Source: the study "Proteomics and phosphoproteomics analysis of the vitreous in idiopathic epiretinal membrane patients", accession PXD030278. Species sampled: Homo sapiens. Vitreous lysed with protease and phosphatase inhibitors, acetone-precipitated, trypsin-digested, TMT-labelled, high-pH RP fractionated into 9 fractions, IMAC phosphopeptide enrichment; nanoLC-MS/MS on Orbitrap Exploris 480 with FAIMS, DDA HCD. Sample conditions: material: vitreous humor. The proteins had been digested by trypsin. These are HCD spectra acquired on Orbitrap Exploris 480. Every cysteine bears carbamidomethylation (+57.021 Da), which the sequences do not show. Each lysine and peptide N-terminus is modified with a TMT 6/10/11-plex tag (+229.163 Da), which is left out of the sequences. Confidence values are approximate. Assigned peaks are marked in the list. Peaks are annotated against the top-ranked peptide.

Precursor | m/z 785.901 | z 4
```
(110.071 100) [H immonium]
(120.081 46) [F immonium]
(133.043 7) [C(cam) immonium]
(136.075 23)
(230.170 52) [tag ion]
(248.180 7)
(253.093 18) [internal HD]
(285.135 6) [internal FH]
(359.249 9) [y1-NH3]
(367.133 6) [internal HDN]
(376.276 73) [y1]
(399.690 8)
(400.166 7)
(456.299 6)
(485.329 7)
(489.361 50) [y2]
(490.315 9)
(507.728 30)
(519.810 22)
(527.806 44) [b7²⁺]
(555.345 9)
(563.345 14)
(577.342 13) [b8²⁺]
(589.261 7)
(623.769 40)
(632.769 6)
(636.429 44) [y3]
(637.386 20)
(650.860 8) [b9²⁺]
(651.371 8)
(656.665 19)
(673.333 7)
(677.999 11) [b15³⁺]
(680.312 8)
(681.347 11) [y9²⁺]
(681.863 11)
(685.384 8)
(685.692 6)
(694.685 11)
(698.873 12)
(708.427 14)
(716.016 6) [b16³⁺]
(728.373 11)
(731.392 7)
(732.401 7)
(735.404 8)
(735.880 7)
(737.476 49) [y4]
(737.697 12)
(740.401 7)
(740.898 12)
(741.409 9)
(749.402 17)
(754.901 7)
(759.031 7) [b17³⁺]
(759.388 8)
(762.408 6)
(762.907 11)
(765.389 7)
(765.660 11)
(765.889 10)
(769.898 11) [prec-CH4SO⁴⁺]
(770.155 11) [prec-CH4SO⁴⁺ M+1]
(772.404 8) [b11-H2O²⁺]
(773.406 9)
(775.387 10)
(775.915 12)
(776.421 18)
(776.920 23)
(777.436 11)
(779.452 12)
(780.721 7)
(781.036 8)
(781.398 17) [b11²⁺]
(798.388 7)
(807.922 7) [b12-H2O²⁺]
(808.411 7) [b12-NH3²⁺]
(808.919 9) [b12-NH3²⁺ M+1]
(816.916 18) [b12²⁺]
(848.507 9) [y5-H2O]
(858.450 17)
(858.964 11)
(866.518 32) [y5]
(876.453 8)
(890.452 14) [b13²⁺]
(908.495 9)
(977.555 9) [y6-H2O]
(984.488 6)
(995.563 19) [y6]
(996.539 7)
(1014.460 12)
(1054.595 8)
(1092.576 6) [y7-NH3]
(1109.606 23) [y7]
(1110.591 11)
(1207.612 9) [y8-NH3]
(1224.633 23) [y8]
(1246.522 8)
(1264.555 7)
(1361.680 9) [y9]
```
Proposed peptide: LVRP[Oxidation]EVDVM[Oxidation]CTAFHDNEETFLK
Posterior probability: 65%
Precursor neutral mass: 3139.575 Da